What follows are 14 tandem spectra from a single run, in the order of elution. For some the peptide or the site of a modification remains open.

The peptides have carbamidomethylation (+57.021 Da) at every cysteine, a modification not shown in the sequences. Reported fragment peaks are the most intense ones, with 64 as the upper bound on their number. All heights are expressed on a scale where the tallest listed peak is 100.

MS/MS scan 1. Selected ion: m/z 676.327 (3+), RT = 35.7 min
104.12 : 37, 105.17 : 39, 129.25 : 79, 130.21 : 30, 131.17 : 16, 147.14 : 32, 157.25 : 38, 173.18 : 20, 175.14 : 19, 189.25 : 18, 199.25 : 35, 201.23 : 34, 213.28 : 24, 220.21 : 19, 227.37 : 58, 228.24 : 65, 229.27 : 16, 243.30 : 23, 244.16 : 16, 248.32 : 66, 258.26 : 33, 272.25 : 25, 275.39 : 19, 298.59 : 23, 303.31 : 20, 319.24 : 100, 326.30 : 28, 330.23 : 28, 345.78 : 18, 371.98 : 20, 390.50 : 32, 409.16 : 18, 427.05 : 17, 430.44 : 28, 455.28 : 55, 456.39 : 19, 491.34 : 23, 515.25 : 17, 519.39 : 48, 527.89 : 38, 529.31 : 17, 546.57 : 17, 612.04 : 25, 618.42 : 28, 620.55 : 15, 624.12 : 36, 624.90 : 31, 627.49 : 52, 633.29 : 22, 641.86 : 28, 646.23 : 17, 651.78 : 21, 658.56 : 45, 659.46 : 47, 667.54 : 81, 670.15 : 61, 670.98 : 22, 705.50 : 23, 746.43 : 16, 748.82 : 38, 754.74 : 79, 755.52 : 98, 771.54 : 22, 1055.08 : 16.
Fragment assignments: 129.25 = a(2) or y(1)-H2O | 157.25 = b(2) | 748.82 = y(14)++ | 104.12 = immonium M | 624.12 = y(18)+++ | 147.14 = y(1) | 618.42 = y(5) | 705.50 = y(13)++ | 275.39 = y(2)
Peptide matches:
1) GVMGGQSAGPQHTEAETIQK at M+1 [0.70]

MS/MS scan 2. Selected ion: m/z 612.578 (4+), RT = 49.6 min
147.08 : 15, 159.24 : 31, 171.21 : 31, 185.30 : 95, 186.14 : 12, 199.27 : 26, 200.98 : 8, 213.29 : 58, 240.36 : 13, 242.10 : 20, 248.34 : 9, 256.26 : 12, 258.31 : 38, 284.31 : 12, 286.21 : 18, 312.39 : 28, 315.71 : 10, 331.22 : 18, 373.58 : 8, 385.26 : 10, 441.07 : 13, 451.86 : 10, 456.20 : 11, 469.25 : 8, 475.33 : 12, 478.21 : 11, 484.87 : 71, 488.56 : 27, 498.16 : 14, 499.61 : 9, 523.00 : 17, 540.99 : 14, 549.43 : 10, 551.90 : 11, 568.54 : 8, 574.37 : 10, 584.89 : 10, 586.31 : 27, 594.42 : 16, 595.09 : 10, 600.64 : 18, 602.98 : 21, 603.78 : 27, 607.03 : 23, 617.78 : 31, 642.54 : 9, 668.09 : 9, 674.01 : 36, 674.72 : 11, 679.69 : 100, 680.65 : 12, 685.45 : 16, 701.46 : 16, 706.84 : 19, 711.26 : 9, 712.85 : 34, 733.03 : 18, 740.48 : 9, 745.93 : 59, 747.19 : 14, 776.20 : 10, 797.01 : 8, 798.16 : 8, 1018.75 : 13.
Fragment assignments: 679.69 = y(19)+++ | 185.30 = a(2) | 484.87 = b(9)++ | 213.29 = b(2) | 712.85 = y(20)+++ | 159.24 = immonium W | 617.78 = y(18)+++ | 312.39 = b(3) | 242.10 = y(2)-H2O | 147.08 = y(1) | 1018.75 = y(19)++ | 284.31 = a(3) | 475.33 = y(5) | 574.37 = y(6) | 451.86 = y(9)++ | 797.01 = y(15)++
Peptide matches:
1) IVVVWVGTNNHSHTAEQVTGGIK at M+1 [0.85]
Share of listed intensity explained: 41%; Backbone bonds with an ion: 10 of 22

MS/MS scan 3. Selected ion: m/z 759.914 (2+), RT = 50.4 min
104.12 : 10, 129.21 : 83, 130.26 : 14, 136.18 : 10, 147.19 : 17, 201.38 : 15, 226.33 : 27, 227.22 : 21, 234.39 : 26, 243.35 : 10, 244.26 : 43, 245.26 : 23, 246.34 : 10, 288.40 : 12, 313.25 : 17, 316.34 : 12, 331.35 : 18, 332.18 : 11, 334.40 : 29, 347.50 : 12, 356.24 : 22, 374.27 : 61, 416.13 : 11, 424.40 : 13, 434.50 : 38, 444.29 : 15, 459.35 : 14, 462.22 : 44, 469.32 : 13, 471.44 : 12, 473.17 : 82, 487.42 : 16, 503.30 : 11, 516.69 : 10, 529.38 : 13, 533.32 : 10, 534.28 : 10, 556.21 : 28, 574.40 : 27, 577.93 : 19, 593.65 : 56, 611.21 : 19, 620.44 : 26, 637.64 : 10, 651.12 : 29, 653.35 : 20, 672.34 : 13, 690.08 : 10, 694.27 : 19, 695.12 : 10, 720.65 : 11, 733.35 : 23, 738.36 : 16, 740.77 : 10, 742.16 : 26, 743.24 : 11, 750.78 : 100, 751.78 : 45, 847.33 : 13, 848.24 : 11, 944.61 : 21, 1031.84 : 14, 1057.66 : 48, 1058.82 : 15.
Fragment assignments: 750.78 = parent-H2O++ | 129.21 = y(1)-H2O | 593.65 = y(11)++ | 1057.66 = y(10) | 462.22 = b(4) | 434.50 = y(4) | 651.12 = y(12)++ | 620.44 = y(6) | 234.39 = y(2) | 733.35 = y(7) | 147.19 = y(1) | 1058.82 = y(10) 13C | 444.29 = b(4)-H2O | 529.38 = y(10)++ | 672.34 = b(6) | 424.40 = y(8)++ | 347.50 = y(3) | 533.32 = y(5)
Peptide matches:
1) MSDKPLNLSVSLSK [0.99]
Share of listed intensity explained: 40%; Backbone bonds with an ion: 11 of 13; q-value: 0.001

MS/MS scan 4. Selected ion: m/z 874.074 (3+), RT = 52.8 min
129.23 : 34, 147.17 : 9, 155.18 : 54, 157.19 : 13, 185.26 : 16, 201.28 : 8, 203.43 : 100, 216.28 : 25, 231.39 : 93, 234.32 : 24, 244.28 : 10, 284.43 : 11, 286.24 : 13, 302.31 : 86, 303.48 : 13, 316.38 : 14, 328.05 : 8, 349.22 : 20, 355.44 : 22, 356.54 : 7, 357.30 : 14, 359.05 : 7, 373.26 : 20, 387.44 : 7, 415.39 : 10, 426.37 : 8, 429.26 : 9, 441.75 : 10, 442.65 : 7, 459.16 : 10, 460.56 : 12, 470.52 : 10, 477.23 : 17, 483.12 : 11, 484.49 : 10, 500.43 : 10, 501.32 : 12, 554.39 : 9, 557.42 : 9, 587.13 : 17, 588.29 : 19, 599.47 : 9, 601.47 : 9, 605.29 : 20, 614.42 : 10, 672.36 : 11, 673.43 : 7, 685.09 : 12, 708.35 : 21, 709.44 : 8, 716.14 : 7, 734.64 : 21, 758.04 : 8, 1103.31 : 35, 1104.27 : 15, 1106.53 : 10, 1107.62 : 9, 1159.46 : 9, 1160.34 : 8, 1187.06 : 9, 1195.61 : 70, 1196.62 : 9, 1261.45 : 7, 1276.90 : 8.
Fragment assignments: 203.43 = a(2) | 231.39 = b(2) | 302.31 = b(3) | 1103.31 = y(20)++ | 129.23 = y(1)-H2O | 216.28 = y(2)-H2O | 234.32 = y(2) | 734.64 = y(6) | 349.22 = y(3) | 605.29 = y(5) | 588.29 = y(5)-NH3 | 477.23 = y(4) | 1106.53 = y(9) | 415.39 = b(4) | 1159.46 = y(21)++ | 147.17 = y(1) | 387.44 = a(4)
Peptide matches:
1) VMALGDLSKPSEDAVEENEQQDSK at M+1 [0.30]
2) VMALGDLSKPSEDAVEEN(deam)EQQDSK [0.30]
A deamidated peptide is hard to tell from a heavier isotope of the unmodified one.

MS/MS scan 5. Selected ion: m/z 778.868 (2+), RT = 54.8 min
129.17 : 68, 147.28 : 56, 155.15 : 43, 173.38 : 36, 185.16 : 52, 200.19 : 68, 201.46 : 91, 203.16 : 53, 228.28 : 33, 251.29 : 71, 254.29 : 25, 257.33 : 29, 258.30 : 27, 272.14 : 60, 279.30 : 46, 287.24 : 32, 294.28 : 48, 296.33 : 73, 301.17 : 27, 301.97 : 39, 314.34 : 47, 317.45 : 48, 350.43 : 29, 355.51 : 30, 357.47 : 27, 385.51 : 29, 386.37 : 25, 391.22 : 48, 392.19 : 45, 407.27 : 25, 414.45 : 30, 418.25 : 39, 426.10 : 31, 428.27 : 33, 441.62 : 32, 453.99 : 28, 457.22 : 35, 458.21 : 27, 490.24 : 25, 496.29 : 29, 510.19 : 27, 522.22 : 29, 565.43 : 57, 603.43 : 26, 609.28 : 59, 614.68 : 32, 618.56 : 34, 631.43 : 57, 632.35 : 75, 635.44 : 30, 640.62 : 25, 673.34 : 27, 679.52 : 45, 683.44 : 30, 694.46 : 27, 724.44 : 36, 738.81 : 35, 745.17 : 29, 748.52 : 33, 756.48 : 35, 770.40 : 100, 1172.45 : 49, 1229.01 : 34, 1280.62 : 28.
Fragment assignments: 200.19 = b(3) | 129.17 = b(2) | 565.43 = y(5) | 147.28 = y(1) | 317.45 = y(3) | 679.52 = y(12)++ | 418.25 = y(4) | 1280.62 = b(13)-NH3 | 301.17 = a(4) | 694.46 = y(6)
Peptide matches:
1) AGAESDGQFQ(deam)FTGIK [0.90]
2) AGAESDGQ(deam)FQFTGIK [0.05]
Localization is not certain.
Share of listed intensity explained: 18%; Backbone bonds with an ion: 7 of 14; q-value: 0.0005

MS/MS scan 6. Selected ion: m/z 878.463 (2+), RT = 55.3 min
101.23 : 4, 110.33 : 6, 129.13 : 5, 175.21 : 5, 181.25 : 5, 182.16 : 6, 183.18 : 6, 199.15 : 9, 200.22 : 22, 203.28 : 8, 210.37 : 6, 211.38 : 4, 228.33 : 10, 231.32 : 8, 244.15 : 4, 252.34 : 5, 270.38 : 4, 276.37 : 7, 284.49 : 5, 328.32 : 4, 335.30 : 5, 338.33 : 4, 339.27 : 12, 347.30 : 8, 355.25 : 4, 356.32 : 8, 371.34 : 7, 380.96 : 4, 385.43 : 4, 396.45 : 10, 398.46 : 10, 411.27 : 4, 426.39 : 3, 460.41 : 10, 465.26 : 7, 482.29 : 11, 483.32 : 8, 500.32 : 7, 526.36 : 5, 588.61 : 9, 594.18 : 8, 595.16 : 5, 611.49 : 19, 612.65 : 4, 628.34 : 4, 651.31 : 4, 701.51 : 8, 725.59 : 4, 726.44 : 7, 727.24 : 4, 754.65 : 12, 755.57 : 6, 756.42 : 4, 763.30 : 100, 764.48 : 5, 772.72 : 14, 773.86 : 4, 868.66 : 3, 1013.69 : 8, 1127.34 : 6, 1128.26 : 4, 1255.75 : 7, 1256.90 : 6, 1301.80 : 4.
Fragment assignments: 763.30 = y(14)++ | 611.49 = b(6)-NH3 | 772.72 = y(7) | 754.65 = y(7)-H2O or y(14)-H2O++ | 482.29 = b(5)-H2O | 460.41 = y(4) | 588.61 = y(5) | 203.28 = a(2) | 347.30 = y(3) | 231.32 = b(2) | 701.51 = y(6) | 276.37 = y(2) | 500.32 = b(5) | 628.34 = b(6) | 411.27 = b(4)-H2O | 773.86 = y(7) 13C | 328.32 = b(3) | 612.65 = b(6)-NH3 13C | 868.66 = y(8)-NH3
Peptide matches:
1) TEPTAQQN(deam)LALQLAEK [0.50]
2) TEPTAQQNLALQLAEK at M+1 [0.30]
3) TEPTAQQ(deam)NLALQLAEK [0.15]
4) TEPTAQ(deam)QNLALQLAEK [0.05]

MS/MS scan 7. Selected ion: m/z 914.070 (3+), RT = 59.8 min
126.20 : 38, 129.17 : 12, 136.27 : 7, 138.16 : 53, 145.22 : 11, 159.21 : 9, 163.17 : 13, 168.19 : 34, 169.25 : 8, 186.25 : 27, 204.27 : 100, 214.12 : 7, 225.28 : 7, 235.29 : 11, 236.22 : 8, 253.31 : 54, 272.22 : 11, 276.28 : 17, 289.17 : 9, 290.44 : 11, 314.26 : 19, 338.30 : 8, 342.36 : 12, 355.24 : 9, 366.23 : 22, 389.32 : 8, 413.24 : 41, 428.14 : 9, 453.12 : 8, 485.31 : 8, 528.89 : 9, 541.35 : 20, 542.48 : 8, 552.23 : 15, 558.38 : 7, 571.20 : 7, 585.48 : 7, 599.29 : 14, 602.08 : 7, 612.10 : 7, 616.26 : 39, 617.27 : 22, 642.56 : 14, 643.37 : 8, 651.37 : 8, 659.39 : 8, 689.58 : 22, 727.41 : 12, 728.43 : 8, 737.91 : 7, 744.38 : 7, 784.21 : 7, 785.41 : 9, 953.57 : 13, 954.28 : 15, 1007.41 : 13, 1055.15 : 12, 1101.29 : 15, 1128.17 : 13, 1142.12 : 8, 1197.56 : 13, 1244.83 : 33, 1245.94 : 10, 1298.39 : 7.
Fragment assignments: 253.31 = b(2) | 413.24 = b(3) | 1244.83 = y(20)++ | 541.35 = b(4) | 276.28 = y(2) | 642.56 = b(11)-H2O++ | 599.29 = y(5)-H2O or y(9)++ | 1007.41 = y(17)++ | 1197.56 = y(9) | 727.41 = b(5) | 235.29 = b(2)-H2O | 159.21 = immonium W | 651.37 = b(11)++ | 542.48 = b(4) 13C | 136.27 = immonium Y | 602.08 = b(10)++ | 784.21 = b(6) | 225.28 = a(2) | 558.38 = b(9)++
Peptide matches:
1) DHCQWGSPFSVIEYECKPN(deam)ETR [0.45]
2) DHCQWGSPFSVIEYECKPNETR at M+1 [0.30]
A deamidated peptide is hard to tell from a heavier isotope of the unmodified one.

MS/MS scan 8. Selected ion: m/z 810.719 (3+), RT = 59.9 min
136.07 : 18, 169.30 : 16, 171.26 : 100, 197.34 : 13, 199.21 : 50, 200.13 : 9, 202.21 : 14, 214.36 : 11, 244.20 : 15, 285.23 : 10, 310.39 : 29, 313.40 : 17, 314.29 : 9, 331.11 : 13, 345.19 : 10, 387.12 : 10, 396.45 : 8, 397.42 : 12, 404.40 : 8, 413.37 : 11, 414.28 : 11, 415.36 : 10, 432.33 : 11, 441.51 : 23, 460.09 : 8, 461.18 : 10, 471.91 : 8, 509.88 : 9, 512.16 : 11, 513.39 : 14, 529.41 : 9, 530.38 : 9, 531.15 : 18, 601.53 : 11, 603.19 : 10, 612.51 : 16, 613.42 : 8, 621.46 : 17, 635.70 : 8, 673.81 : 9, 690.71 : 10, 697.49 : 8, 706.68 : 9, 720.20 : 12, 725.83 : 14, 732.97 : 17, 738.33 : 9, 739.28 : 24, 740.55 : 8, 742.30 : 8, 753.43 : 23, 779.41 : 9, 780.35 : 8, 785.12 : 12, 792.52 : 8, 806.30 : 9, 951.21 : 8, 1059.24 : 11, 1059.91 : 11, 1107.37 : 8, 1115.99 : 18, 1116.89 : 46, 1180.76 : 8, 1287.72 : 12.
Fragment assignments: 171.26 = a(2) | 199.21 = b(2) | 621.46 = y(5) | 313.40 = b(3) | 612.51 = b(6)-H2O | 1059.24 = y(18)++ | 461.18 = y(4) | 285.23 = a(3) | 529.41 = b(5) | 706.68 = y(18)+++ | 951.21 = y(16)++ | 404.40 = y(3) | 1107.37 = y(19)-H2O++
Peptide matches:
1) VVNSETPVVVDFHAQWCGPCK at M+1 [0.35]

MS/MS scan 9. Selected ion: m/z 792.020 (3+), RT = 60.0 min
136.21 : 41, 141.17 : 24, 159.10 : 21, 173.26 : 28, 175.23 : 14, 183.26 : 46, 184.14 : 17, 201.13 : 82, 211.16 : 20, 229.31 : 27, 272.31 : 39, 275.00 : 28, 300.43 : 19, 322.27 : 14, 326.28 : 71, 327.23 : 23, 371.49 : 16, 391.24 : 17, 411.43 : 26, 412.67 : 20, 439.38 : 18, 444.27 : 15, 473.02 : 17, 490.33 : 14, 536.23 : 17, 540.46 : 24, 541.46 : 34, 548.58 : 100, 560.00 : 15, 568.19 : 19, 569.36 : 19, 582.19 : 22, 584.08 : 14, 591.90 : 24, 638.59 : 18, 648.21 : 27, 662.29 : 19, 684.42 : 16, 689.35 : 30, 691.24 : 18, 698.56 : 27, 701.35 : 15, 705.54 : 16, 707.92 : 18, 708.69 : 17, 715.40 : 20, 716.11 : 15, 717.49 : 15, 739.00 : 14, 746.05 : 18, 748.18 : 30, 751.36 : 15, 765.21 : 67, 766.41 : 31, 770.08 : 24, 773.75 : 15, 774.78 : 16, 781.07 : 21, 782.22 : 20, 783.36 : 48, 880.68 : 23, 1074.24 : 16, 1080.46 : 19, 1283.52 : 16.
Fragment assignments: none
Peptide matches: no confident match

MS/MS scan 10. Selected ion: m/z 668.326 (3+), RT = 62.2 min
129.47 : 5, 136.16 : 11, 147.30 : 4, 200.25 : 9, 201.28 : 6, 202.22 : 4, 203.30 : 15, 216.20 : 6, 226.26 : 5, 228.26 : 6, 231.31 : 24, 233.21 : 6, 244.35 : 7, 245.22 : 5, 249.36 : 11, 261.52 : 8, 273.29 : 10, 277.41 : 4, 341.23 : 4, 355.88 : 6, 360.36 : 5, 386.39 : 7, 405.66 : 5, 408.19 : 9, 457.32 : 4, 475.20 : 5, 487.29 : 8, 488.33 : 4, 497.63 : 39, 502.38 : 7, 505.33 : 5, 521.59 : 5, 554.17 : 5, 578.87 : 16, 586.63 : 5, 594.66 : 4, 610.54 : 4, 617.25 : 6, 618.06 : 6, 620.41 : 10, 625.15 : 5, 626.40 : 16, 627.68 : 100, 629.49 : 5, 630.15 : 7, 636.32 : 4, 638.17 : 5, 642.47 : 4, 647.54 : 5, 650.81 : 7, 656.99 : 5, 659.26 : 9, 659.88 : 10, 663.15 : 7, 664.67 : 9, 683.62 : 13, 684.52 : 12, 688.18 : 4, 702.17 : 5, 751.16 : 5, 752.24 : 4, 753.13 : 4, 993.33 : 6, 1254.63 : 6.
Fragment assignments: 627.68 = y(11)++ | 136.16 = immonium Y | 200.25 = b(2) | 261.52 = y(5)++ | 244.35 = y(2)-H2O | 386.39 = b(4) | 1254.63 = y(11) | 521.59 = y(5) | 147.30 = y(1) | 457.32 = b(5)
Peptide matches:
1) AKADAEYYAAHKYATSN(deam)K [0.35]
2) AKADAEYYAAHKYATSNK at M+1 [0.25]
3) NSGFNGSCLNGGPRQPGRK [0.05]

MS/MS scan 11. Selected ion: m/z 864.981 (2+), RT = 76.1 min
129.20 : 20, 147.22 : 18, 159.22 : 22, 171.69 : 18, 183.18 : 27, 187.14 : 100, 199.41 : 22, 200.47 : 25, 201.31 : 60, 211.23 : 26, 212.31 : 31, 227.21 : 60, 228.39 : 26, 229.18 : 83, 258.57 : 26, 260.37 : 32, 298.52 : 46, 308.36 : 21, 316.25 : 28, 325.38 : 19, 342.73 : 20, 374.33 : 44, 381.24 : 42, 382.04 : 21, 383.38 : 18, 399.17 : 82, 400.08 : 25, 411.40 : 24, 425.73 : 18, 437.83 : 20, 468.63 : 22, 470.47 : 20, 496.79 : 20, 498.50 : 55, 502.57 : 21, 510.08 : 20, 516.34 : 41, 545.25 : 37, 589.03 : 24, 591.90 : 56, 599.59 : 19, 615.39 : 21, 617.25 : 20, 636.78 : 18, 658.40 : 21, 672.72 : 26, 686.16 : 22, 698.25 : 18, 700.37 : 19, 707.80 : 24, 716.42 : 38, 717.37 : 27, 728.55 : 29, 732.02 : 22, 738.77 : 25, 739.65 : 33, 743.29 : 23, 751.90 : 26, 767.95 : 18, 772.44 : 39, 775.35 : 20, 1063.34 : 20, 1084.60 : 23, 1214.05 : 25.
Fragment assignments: 229.18 = b(2) | 399.17 = b(4)-H2O | 201.31 = a(2) | 374.33 = y(3) | 516.34 = b(5) | 772.44 = y(6) | 716.42 = b(7) | 545.25 = y(4) | 260.37 = y(2) | 316.25 = b(3) | 211.23 = b(2)-H2O | 400.08 = b(4)-H2O 13C | 1084.60 = y(9) | 658.40 = y(5) | 129.20 = y(1)-H2O | 147.22 = y(1)
Peptide matches:
1) DLSTVEALQNLK(carb)NLK [0.90]
Share of listed intensity explained: 32%; Backbone bonds with an ion: 11 of 14; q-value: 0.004

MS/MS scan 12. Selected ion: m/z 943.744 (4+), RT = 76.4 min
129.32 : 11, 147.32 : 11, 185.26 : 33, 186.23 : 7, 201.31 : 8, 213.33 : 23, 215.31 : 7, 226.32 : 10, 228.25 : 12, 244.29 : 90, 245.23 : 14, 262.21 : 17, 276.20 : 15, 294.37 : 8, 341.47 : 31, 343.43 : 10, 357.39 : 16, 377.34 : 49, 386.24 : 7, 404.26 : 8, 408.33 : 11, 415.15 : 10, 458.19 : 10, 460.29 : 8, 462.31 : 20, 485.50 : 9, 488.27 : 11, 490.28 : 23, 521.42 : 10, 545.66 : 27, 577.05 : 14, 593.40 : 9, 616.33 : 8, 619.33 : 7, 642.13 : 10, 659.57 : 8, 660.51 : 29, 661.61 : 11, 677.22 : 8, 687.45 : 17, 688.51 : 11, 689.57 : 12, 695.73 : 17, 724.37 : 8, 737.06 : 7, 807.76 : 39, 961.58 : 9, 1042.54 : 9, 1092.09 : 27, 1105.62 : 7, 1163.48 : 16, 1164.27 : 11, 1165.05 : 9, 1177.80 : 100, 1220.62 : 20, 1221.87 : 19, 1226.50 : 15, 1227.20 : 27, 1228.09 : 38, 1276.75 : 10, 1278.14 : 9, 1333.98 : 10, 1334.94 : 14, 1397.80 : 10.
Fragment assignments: 244.29 = y(2) | 807.76 = y(7) | 185.26 = a(2) | 341.47 = b(3) | 660.51 = y(6) | 545.66 = y(5) | 213.33 = b(2) | 1220.62 = y(11) | 687.45 = b(6) | 695.73 = b(12)++ | 357.39 = y(3) | 488.27 = b(4) | 661.61 = y(6) 13C | 129.32 = y(1)-H2O | 147.32 = y(1) | 1333.98 = b(26)++ | 458.19 = y(4) | 226.32 = y(2)-H2O | 404.26 = y(7)++ | 460.29 = a(4) | 659.57 = a(6) | 616.33 = b(5)
Peptide matches:
1) LVQFQAPHLEEPHLGLESGVGGGVVDLNAFDSTLPK at M+1 [0.80]

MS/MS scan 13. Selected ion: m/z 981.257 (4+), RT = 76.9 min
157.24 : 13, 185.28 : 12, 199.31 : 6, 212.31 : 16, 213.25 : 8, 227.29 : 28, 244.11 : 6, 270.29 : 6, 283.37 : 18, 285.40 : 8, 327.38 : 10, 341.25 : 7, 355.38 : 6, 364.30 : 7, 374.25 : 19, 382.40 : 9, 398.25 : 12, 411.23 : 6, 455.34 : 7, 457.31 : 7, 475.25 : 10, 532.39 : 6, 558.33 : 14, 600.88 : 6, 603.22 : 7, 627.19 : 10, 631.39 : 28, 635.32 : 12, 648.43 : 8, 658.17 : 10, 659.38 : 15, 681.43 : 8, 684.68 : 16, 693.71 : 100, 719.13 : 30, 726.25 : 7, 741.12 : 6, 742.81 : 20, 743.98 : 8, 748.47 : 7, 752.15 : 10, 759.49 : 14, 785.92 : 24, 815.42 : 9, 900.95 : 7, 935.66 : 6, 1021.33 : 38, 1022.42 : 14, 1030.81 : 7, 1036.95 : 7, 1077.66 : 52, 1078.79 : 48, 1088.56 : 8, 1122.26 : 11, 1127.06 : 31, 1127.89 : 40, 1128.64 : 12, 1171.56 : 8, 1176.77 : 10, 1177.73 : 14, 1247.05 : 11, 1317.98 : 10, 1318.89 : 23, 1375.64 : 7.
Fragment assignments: 1077.66 = y(18)++ | 1021.33 = y(17)++ | 1127.06 = y(19)++ | 719.13 = y(11)++ or y(18)+++ | 631.39 = a(6) | 659.38 = b(6) | 558.33 = b(5) | 157.24 = a(2) or y(1)-H2O | 635.32 = y(5) | 185.28 = b(2) | 1122.26 = y(30)+++ | 1317.98 = y(23)++ | 752.15 = y(19)+++ | 1176.77 = y(20)++ | 815.42 = b(8) | 1088.56 = y(29)+++ | 748.47 = y(6) | 1375.64 = y(24)++ | 411.23 = b(4)
Peptide matches:
1) ALPEFTGVQTQDPNAVVIGLAPEHFHYQLLNQAFR at M+1 [0.45]
2) ALPEFTGVQTQDPN(deam)AVVIGLAPEHFHYQLLNQAFR [0.25]
3) ALPEFTGVQ(deam)TQDPNAVVIGLAPEHFHYQLLNQAFR [0.10]
4) ALPEFTGVQTQ(deam)DPNAVVIGLAPEHFHYQLLNQAFR [0.10]

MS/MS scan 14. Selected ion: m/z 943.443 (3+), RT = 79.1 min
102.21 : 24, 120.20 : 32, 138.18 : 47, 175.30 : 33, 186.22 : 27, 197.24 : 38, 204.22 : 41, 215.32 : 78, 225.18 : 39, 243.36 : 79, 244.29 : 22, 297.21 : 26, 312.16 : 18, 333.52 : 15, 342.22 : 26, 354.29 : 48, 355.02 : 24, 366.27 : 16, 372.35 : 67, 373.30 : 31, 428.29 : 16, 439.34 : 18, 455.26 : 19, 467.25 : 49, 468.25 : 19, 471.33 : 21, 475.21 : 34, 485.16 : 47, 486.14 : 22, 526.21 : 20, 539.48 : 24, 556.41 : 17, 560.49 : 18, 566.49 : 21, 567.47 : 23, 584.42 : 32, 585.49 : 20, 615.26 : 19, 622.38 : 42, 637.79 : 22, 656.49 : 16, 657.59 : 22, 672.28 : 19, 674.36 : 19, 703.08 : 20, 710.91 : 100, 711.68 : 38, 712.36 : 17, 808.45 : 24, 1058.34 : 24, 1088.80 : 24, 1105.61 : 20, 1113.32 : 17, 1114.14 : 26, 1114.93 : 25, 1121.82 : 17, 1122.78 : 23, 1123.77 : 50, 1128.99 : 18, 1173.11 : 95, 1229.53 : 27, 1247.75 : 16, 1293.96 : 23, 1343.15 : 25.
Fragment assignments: 710.91 = y(11)++ | 243.36 = b(2) | 215.32 = a(2) | 372.35 = b(3) | 467.25 = b(4)-H2O | 354.29 = b(3)-H2O | 485.16 = b(4) | 622.38 = y(4) | 225.18 = b(2)-H2O | 475.21 = y(3) | 175.30 = y(1) | 584.42 = b(5) | 120.20 = immonium F | 102.21 = a(1) | 808.45 = y(5) | 1122.78 = y(18)++ | 566.49 = b(5)-H2O | 468.25 = b(4)-H2O 13C | 312.16 = y(2) | 556.41 = a(5) | 712.36 = b(6)
Peptide matches:
1) ELELVQNAFFTDPNDQSAWFYHR at M+1 [0.85]
Share of listed intensity explained: 43%; Backbone bonds with an ion: 11 of 22

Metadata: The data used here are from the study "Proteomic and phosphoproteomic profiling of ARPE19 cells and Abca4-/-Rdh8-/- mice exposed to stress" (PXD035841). The study covers Homo sapiens and Mus musculus. Conditions of this sample: genotype: Abca4-/-Rdh8-/- double knockout; material: retina. Digestion enzyme: trypsin. Mass spectrometer: Orbitrap Fusion Lumos. Fragmentation method: HCD. Low-resolution MS/MS; allow 0.5 m/z on fragment masses.